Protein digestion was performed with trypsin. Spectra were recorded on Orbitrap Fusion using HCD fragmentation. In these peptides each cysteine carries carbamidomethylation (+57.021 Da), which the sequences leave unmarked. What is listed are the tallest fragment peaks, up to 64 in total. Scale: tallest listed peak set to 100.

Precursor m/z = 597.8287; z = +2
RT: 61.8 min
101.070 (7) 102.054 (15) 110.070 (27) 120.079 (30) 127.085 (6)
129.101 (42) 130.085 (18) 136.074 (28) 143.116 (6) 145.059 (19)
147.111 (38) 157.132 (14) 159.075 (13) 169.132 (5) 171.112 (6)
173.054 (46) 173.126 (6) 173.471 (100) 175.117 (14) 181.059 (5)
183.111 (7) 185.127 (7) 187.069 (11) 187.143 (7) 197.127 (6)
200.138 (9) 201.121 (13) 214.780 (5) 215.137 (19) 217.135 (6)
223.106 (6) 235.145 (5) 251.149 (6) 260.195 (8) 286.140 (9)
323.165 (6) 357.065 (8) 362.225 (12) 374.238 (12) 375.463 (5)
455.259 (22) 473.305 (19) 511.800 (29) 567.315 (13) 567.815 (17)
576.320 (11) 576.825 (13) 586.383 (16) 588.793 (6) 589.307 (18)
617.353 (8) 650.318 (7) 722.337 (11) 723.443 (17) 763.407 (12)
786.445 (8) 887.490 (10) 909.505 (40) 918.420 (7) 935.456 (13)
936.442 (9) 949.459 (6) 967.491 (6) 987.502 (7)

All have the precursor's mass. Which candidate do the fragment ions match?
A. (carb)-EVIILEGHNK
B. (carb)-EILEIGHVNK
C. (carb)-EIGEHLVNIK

C. Per candidate, the matched b and y ions number 3 for A, 6 for B and 14 for C.

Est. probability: 0.90
Assignments:
  102.05 immonium E
  110.07 immonium H
  129.10 y1-H2O
  130.09 y1-NH3
  143.12 internal-IG-CO
  145.06 a1
  147.11 y1
  159.08 internal-GE-CO
  171.11 internal-IG
  173.05 b1
  187.07 internal-GE
  251.15 internal-HL
  260.20 y2
  286.14 b2
  362.23 y6²⁺
  374.24 y3
  455.26 y8²⁺
  473.31 y4
  511.80 y9²⁺
  586.38 y5
  589.31 prec-NH3²⁺
  722.34 b6
  723.44 y6
  909.51 y8
  918.42 b8-NH3
  935.46 b8